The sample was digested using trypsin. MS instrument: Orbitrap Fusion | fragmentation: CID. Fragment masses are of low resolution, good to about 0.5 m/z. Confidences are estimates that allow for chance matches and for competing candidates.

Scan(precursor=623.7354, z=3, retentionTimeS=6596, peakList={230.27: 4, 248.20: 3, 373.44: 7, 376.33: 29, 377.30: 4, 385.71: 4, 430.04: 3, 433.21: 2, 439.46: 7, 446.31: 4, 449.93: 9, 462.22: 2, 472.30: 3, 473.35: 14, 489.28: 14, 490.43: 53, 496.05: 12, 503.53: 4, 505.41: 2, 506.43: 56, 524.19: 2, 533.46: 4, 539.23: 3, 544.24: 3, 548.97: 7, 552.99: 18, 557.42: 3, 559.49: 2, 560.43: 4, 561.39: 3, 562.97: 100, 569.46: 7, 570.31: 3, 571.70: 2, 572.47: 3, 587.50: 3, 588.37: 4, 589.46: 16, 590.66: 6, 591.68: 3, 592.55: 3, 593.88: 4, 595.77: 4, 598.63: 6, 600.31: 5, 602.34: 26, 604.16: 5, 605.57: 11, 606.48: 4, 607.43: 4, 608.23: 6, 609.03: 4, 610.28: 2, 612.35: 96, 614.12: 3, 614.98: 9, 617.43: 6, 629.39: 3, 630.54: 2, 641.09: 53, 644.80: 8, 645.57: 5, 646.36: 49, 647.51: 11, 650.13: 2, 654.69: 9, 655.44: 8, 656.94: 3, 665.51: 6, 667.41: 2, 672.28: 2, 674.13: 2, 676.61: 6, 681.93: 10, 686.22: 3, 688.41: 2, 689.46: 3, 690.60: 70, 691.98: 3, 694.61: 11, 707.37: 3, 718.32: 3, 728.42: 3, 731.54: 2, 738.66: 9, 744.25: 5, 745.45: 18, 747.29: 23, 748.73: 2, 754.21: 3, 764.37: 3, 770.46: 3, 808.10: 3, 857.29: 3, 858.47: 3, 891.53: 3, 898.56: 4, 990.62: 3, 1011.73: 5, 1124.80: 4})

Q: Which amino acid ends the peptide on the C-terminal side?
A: Lysine, K.

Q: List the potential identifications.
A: [+229.1629]-TLGVK[+42.0106]QLIVGVNK[+229.1629]
Est. probability: 99%

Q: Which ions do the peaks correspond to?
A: 376.33 [y1]; 377.30 [y1 M+1]; 449.93 [b6^2]; 473.35 [a3 or y2-NH3]; 490.43 [y2]; 506.43 [b7^2]; 562.97 [b8^2]; 589.46 [y3]; 590.66 [y3 M+1]; 612.35 [b9^2]; 641.09 [b10^2]; 646.36 [y4]; 647.51 [y4 M+1]; 681.93 [b11-NH3^2 or b11-H2O^2]; 690.60 [b11^2]; 738.66 [b12-H2O^2]; 745.45 [y5]; 747.29 [b12^2]; 898.56 [b6]; 1011.73 [b7]; 1124.80 [b8]

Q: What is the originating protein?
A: Elongation factor 1-alpha 1 (EEF1A1, P68104), residues 142 to 154 (not unique: other genes encoding it, 2).

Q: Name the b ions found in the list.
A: b6, b7, b8, b9, b10, b11 and b12.